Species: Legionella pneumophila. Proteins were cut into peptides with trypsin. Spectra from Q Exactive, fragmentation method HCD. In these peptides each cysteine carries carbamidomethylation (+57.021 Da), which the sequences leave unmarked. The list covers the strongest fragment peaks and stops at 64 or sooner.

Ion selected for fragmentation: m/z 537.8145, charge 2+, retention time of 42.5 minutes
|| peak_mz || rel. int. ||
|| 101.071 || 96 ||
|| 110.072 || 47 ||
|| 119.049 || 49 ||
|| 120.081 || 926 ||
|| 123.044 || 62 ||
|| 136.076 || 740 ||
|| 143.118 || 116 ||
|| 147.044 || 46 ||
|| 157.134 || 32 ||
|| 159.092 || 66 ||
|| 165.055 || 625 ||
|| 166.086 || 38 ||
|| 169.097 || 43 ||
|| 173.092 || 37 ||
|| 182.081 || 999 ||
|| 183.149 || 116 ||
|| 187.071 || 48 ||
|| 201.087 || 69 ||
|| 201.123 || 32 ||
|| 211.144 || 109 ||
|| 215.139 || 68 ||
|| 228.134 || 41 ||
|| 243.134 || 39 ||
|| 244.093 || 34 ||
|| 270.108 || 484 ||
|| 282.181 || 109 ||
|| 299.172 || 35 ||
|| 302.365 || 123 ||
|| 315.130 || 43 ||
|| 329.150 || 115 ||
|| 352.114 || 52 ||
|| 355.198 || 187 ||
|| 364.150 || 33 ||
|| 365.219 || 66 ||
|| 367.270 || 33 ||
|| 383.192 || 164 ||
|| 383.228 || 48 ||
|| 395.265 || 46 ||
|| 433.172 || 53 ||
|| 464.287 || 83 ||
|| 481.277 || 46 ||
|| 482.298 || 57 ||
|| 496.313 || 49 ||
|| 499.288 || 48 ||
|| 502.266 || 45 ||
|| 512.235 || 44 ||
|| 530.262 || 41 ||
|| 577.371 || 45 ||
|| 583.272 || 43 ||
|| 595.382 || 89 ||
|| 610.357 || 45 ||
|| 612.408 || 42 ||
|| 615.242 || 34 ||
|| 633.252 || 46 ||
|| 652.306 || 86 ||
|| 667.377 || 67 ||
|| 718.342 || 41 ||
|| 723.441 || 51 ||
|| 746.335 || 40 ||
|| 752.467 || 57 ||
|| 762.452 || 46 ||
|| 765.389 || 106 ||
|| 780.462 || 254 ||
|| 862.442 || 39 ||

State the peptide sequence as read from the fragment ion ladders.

The neutral mass of the precursor (m/z 537.8145, 2+) is 1073.614 Da.

b ladder (N-terminus first), start = proton (1.007):
b2 211.144: +210.137 = perhaps L/I + P (order unknown)
b3 282.181: +71.037 = A
b4 395.265: +113.084 = L/I
b5 496.313: +101.048 = T
b6 595.382: +99.069 = V
b7 723.441: +128.059 = Q
b8 780.462: +57.021 = G
End of the b ladder to MH+ - H2O: 276.15 = perhaps L/I + Y (order unknown)

Reading, N- to C-terminus: (210.137 Da)ALTVQG(276.15 Da) (unresolved stretches are given as masses). Mass does not tell L from I, so L stands for either.

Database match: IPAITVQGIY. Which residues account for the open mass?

The gap of 210.137 is IP, calculated 210.137.
The gap of 276.15 is IY, calculated 276.147.
The whole peptide comes to 1073.612 Da, against 1073.614 measured.

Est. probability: 99%
Peak identities: y(1)+ at 182.08; b(2)+ at 211.14; b(3)+ at 282.18; b(4)+ at 395.27; b(5)+ at 496.31; b(6)+ at 595.38; b(7)+ at 723.44; b(8)+ at 780.46; b(6)-H2O+ at 577.37; b(8)-H2O+ at 762.45; a(2)+ at 183.15; a(4)+ at 367.27; a(8)+ at 752.47; int(QGI) at 299.17; int(PAIT) at 383.23; int(PAITV) at 482.30; int(PAITVQ) at 610.36; Q immonium at 101.07; Y immonium at 136.08